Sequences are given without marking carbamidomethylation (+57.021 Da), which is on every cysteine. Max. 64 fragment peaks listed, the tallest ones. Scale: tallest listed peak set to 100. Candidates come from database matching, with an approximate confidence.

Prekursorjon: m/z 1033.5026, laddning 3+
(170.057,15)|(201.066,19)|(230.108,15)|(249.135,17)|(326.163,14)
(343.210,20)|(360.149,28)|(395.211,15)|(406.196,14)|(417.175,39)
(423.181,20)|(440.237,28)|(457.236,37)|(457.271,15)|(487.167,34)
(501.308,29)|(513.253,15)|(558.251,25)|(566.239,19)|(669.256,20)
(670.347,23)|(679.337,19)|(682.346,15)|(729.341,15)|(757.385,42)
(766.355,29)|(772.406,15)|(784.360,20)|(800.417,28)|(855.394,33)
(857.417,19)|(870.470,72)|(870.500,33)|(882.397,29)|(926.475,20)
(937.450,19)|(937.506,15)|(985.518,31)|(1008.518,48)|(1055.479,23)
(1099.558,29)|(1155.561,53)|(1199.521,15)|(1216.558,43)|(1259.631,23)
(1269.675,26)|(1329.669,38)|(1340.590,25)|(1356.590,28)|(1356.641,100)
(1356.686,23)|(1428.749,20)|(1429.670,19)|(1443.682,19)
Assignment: KNIEEWGPFDLVIGGSPCNDLSNVNPAR - very likely, 90%
PTMs: only the fixed ones | Calculated monoisotopic mass: 3097.4927 Da | From protein: DNA (cytosine-5)-methyltransferase 3B (DNMT3B, Q9UBC3)
Identified fragments: 343.210: y3 | 757.385: y7 | 870.470: y8 | 985.518: y9 | 1099.558: y10 | 1356.641: y12 | 1443.682: y13 | 857.417: b7 | 1216.558: b10 | 1329.669: b11 | 937.450: b8-NH3 | 1199.521: b10-NH3 | 417.175: int(GPFD) | 487.167: int(PCND)

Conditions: The origin of the sample is Homo sapiens. Deep one-shot shotgun proteome profiling of a human induced pluripotent stem cell line using a two-meter monolithic silica C18 capillary column without prefractionation. Measurements were done in triplicate to build a customized protein database; there are no experimental groups. Recorded for this sample: strain: induced pluripotent stem cell line 606A1, passage 46; material: cell lysate. Proteins were cut into peptides with trypsin. The data come from TripleTOF 5600.